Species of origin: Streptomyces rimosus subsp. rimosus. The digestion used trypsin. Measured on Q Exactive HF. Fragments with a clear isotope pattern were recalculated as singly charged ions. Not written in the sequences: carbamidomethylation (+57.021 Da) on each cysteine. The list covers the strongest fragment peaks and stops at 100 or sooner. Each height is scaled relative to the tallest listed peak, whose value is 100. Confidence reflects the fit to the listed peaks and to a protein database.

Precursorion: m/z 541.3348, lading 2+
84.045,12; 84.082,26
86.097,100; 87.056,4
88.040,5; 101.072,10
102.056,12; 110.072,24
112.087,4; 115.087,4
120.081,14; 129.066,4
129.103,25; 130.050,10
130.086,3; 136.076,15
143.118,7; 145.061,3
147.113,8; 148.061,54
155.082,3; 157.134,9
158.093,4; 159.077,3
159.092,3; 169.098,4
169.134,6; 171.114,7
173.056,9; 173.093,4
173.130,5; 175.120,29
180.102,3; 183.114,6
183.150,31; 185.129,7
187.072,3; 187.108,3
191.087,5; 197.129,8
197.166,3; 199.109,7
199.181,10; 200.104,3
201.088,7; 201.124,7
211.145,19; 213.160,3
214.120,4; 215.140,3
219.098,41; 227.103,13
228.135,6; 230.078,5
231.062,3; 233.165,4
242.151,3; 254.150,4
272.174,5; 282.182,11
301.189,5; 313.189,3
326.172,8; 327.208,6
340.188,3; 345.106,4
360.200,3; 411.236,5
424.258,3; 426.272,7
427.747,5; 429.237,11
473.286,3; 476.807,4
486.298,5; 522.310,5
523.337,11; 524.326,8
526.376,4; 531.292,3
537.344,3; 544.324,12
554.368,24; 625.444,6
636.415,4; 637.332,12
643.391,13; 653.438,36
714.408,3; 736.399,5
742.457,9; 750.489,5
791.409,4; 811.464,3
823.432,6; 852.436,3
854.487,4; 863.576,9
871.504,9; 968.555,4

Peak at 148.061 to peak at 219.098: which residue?
Subtraction gives 71.037, which matches the residue mass of alanine (A) (71.037).

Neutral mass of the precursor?
It comes to 1080.655 Da, via (m/z − 1.00728) × 2.

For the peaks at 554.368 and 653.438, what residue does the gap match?
The spacing of 99.070 matches valine (V), whose residue mass is 99.068.

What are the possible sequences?
KVVNIVPIAE [high]

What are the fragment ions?
y_1 148.06, y_2 219.10, y_4 429.24, b_5 554.37, b_6 653.44, b_7 750.49, b_8 863.58, y_1-H2O 130.05, y_2-H2O 201.09, b_2-NH3 211.15, b_4-NH3 424.26, b_5-NH3 537.34, b_6-NH3 636.42, a_5 526.38, a_6 625.44, PIA internal 282.18, VVN internal 313.19, VVNI internal 426.27, immonium E-H2O 84.05, immonium K-NH3 84.08, immonium L/I 86.10, immonium N 87.06, immonium E 102.06

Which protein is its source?
Large ribosomal subunit protein bL27 (rpmA, A0ABY3Z695), residues 76 to 85.

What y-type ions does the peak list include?
y1, y2 and y4.